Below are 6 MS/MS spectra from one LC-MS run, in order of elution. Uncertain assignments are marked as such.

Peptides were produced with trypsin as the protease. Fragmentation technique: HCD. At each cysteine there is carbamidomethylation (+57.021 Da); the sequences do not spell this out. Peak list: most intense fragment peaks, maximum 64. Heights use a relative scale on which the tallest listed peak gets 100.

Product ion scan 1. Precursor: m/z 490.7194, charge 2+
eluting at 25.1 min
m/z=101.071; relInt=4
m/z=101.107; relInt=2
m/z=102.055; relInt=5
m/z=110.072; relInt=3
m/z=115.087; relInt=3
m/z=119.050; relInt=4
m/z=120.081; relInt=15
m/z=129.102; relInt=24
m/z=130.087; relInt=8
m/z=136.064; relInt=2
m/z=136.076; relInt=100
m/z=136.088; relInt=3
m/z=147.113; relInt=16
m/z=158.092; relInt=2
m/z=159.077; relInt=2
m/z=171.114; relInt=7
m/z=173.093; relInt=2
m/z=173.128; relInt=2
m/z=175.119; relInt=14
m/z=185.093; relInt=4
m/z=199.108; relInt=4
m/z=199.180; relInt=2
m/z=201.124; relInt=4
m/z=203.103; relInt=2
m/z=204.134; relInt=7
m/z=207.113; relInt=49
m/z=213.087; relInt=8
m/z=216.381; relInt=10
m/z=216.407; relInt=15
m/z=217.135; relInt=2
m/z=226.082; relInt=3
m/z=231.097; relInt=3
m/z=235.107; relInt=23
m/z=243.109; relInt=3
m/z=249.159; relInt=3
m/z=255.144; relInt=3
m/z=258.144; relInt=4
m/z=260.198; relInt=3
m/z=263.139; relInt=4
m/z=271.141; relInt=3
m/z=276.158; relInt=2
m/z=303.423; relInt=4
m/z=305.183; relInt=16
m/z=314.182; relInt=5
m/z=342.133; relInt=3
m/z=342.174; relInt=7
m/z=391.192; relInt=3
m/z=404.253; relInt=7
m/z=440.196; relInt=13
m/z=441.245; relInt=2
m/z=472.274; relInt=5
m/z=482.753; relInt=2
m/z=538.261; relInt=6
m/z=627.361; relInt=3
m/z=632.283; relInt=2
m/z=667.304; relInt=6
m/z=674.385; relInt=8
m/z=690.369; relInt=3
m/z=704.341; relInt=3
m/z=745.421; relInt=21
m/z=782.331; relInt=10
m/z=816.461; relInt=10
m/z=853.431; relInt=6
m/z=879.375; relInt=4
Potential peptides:
1. TPDEFSER, very likely, 95%
Modified residues: none | Error: -0.5 ppm | Cleavages seen: 6 of 7 | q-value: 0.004 | Neutral mass: 979.424 Da
Peak labels:
Imm-E 102.055
Imm-F 120.081
y1-NH3 158.092
a2 171.114
y1 175.119
b2 199.108
y3 391.192
y7 2+ 440.196
y4 538.261
y5 667.304
y6 782.331
y7 879.375

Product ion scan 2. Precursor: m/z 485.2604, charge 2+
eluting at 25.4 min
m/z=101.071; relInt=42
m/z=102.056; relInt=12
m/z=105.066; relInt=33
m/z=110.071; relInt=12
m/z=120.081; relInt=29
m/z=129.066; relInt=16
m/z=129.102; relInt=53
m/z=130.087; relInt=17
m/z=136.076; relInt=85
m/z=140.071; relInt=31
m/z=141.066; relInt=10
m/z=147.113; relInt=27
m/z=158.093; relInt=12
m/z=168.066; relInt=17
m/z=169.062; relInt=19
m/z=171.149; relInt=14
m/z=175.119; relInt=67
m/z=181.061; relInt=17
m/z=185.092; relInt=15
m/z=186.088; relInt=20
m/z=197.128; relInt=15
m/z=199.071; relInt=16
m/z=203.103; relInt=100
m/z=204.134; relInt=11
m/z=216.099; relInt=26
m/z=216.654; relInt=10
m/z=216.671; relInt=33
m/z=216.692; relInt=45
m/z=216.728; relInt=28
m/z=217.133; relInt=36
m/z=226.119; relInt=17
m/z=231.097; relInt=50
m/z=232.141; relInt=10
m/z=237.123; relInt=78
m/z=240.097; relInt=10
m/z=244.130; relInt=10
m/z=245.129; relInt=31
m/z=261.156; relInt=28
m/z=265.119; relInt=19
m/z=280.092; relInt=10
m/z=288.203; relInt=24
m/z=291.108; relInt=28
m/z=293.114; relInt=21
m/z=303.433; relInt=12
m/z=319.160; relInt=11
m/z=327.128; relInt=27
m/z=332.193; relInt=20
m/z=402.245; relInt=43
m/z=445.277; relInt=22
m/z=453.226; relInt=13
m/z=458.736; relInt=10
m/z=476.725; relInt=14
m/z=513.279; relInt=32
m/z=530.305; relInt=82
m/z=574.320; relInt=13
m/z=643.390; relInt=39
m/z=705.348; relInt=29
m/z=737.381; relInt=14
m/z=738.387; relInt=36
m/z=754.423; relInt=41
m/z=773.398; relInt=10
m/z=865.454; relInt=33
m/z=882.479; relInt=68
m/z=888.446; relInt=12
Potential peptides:
1. SQQ[Ammonia-loss]LQNLR, likely, 70%
Neutral mass: 968.506 Da
Peak labels:
Imm-Q 101.071
y1-NH3 158.093
y1 175.119
b2-NH3 199.071
b2 216.099
y2 288.203
b3 327.128
y3 402.245
y4-NH3 513.279
y4 530.305
y5 643.390
y6 754.423
y7-NH3 865.454
y7 882.479

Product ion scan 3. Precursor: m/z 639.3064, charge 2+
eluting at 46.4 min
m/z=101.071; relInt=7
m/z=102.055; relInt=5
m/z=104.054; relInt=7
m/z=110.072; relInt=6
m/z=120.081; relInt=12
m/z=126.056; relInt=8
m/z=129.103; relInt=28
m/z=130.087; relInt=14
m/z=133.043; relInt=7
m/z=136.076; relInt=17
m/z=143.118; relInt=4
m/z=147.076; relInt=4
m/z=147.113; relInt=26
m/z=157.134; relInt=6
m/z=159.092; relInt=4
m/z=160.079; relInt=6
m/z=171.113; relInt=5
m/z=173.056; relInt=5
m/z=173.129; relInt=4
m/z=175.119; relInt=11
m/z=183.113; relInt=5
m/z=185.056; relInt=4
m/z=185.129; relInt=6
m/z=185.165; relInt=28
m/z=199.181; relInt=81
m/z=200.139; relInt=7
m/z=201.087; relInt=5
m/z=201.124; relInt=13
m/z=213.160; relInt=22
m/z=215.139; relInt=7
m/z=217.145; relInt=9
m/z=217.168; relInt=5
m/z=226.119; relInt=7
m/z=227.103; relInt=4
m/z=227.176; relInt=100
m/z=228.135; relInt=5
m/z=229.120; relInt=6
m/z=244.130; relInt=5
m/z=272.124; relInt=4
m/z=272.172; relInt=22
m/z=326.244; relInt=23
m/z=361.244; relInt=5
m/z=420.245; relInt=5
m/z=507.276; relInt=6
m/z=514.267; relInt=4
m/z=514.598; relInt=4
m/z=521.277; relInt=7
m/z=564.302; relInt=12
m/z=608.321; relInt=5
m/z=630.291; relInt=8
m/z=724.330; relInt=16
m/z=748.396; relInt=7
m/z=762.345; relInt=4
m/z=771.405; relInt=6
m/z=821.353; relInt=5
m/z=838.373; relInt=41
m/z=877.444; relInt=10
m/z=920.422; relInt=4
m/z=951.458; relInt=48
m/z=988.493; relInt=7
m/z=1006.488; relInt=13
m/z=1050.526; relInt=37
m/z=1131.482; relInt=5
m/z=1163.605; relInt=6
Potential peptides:
1. N[Deamidated]GVEENICTLK, very likely, 90%
Modified residues: deamidation on N1 | Error: +1.0 ppm | Cleavages seen: 7 of 10 | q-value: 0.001 | Neutral mass: 1276.598 Da
Peak labels:
Imm-E 102.055
y1-H2O 129.103
y1-NH3 130.087
Imm-C(cam) 133.043
y1 147.113
b2 173.056
a3 244.130
b3 272.124
y3 361.244
y4 521.277
y6 748.396
y7 877.444
y8 1006.488

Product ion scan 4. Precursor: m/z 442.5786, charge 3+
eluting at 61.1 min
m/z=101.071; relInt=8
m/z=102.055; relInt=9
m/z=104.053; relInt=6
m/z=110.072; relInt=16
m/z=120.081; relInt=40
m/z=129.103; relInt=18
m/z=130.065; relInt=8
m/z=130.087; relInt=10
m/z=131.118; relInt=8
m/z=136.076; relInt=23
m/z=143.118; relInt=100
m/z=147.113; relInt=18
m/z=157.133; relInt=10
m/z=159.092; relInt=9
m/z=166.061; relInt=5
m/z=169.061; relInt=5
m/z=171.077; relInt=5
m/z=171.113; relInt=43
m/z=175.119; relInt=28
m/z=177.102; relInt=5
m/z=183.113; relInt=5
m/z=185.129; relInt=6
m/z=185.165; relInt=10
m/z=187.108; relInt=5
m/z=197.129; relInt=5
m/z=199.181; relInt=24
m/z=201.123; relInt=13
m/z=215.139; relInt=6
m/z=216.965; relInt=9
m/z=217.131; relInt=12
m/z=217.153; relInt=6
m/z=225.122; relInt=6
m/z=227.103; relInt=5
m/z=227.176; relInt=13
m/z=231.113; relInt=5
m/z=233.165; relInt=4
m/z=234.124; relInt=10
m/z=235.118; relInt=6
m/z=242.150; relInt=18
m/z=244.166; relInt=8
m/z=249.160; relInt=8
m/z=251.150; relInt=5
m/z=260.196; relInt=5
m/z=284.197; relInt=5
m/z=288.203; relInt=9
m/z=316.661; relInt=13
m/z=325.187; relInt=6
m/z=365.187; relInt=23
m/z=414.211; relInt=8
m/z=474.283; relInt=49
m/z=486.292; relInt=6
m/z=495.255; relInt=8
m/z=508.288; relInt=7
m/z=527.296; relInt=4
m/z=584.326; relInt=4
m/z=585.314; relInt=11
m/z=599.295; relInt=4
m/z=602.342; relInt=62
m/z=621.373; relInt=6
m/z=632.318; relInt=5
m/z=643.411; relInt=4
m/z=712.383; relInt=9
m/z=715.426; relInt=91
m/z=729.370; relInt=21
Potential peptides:
1. EGALLLPHFNSK, toss-up, 60%
Neutral mass: 1324.714 Da
Peak labels:
a1 102.055
Imm-H 110.072
Imm-F 120.081
y1-H2O 129.103
y1-NH3 130.087
y1 147.113
b2-H2O 169.061
y5 2+ 316.661
y6 2+ 365.187
y4 495.255
y5 632.318
y6 729.370

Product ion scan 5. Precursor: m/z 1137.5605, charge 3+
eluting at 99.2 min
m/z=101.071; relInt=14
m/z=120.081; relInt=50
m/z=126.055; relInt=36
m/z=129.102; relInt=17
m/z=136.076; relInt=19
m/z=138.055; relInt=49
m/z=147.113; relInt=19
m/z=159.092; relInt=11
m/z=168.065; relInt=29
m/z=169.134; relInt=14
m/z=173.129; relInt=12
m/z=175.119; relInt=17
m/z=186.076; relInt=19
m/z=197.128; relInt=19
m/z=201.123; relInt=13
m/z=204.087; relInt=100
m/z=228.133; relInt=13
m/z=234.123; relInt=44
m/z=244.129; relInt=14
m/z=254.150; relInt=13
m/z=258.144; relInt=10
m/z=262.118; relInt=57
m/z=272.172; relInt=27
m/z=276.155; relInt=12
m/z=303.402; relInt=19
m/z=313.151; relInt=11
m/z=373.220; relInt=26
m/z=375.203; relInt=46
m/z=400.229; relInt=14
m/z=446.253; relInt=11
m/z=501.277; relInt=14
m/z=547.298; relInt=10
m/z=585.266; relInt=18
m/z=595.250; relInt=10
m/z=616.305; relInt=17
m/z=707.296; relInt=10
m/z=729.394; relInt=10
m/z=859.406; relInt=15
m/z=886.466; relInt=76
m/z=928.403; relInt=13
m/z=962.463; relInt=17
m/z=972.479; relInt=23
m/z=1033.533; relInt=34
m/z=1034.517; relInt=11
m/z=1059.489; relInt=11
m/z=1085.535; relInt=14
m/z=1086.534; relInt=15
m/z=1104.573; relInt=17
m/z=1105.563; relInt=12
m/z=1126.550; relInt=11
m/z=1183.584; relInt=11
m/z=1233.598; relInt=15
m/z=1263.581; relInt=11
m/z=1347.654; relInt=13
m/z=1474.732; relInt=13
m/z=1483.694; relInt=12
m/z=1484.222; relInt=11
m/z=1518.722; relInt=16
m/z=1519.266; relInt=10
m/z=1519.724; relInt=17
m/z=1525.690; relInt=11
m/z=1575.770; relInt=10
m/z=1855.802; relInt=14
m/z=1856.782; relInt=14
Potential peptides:
1. NFLAGSQDNVISQIPSQVQELAFPGSAQAVEK + a calcium ion in place of two protons (+37.947 Da) (site open), toss-up, 40%
Neutral mass: 3409.660 Da
Peak labels:
Imm-Q 101.071
Imm-F 120.081
y1-H2O 129.102
y1 147.113
a2 234.123
y2-H2O 258.144
b2 262.118
y2 276.155
PSQ internal 313.151
b3 375.203
y4 446.253
y9 886.466
y10 1033.533
y11 1104.573
y14 1474.732
y29 2+ 1518.722
b14 1525.690

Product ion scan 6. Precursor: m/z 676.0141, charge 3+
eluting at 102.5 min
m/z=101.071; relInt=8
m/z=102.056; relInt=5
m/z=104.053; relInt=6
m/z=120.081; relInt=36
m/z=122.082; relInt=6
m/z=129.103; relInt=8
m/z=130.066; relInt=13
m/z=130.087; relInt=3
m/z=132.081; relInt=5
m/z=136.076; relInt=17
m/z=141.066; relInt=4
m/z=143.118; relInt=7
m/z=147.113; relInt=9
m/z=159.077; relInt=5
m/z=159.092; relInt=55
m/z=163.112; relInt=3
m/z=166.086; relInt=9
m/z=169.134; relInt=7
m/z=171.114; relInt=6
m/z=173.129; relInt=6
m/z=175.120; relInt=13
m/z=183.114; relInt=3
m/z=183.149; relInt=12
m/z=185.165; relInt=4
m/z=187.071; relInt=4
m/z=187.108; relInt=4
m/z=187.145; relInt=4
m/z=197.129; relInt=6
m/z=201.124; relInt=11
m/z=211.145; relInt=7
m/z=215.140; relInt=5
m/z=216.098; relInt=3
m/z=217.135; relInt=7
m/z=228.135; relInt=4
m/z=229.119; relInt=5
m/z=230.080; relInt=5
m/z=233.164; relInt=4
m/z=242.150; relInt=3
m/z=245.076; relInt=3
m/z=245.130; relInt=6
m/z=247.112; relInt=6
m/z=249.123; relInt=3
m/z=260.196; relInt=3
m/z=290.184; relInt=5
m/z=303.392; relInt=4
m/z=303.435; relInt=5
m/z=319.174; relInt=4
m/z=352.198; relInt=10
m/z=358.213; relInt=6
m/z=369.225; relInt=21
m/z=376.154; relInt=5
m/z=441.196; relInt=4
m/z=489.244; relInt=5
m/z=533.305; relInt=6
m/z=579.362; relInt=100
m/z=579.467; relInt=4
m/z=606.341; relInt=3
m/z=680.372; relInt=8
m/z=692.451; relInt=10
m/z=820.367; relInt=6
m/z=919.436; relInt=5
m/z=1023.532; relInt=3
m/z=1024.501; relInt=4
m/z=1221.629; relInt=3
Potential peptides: no confident match
Neutral mass: 2025.020 Da